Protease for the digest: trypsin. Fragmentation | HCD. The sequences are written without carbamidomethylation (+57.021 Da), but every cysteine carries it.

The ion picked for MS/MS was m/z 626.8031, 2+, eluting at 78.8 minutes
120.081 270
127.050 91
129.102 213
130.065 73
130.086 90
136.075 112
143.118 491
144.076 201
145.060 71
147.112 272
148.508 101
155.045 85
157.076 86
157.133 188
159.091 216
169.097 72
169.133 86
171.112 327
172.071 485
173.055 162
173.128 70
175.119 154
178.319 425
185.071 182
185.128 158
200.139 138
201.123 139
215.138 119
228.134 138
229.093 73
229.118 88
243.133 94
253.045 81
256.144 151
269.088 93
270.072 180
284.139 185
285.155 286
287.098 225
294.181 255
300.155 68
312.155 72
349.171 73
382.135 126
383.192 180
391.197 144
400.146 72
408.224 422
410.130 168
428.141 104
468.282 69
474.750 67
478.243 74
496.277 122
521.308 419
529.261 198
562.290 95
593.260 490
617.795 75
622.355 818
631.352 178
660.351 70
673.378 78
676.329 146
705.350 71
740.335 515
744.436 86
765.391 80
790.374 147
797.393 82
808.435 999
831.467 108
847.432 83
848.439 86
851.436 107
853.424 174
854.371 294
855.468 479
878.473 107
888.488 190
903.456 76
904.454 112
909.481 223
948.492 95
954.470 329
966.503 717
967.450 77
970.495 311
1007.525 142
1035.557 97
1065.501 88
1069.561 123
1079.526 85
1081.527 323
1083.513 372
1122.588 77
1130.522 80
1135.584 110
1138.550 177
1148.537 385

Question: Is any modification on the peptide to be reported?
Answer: No, there is none to report.

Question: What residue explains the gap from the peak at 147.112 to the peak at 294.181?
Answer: Gap of 147.069 observed, consistent with residue mass 147.068 for phenylalanine (F).

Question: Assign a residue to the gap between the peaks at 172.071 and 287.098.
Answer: The gap is 115.027, which matches aspartate (D), residue mass 115.027.

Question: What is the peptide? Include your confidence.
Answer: NGDGTWTLNFK, probability 0.99

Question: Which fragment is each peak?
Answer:
m/z 120.081: imm F
m/z 129.102: y_1-H2O
m/z 130.086: y_1-NH3
m/z 144.076: a_2
m/z 147.112: y_1
m/z 155.045: b_2-NH3
m/z 159.091: imm W
m/z 172.071: b_2
m/z 269.088: b_3-H2O
m/z 270.072: b_3-NH3
m/z 287.098: b_3
m/z 294.181: y_2
m/z 391.197: y_3-NH3
m/z 408.224: y_3
m/z 428.141: b_5-NH3
m/z 474.750: y_8-H2O^2
m/z 521.308: y_4
m/z 617.795: parent-H2O^2
m/z 622.355: y_5
m/z 808.435: y_6
m/z 909.481: y_7
m/z 948.492: y_8-H2O
m/z 966.503: y_8
m/z 1081.527: y_9
m/z 1138.550: y_10
Likely also present: AVETIDFMTAR (2+), giving b_2 171.112, y_1 175.119, b_3 300.155, y_4 478.243, y_6 740.335, y_7 853.424, y_8 954.470, y_9 1083.513